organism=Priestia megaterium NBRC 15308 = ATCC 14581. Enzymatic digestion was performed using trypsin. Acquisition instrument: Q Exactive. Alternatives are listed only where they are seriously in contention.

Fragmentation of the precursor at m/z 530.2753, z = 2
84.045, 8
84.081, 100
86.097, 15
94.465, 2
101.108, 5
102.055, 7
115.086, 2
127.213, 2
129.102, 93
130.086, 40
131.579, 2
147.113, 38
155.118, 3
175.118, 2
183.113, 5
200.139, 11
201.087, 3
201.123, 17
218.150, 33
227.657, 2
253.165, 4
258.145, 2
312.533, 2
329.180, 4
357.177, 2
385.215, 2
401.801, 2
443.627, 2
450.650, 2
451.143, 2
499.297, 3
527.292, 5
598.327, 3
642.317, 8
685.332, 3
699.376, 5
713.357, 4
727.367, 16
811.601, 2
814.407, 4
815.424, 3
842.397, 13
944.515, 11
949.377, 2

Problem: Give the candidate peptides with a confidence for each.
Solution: DIRQEAEAK
Certainty: 0.99
Other candidates: none close

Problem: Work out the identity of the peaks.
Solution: 84.045 imm E-H2O, 84.081 imm K-NH3, 86.097 imm L/I, 101.108 imm K, 102.055 imm E, 129.102 y1-H2O, 130.086 y1-NH3, 147.113 y1, 200.139 y2-H2O, 201.123 a2, 218.150 y2, 329.180 y3-H2O, 357.177 b6++, 385.215 b3, 527.292 int(IRQE), 642.317 b5, 713.357 b6, 814.407 y7-NH3, 842.397 b7, 944.515 y8

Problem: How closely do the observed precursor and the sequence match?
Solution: That is an error of +0.4 ppm, since the calculated m/z is 530.2751.

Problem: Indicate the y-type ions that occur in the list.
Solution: y1, y2 and y8.

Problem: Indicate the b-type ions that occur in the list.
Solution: b3, b5, b6 and b7.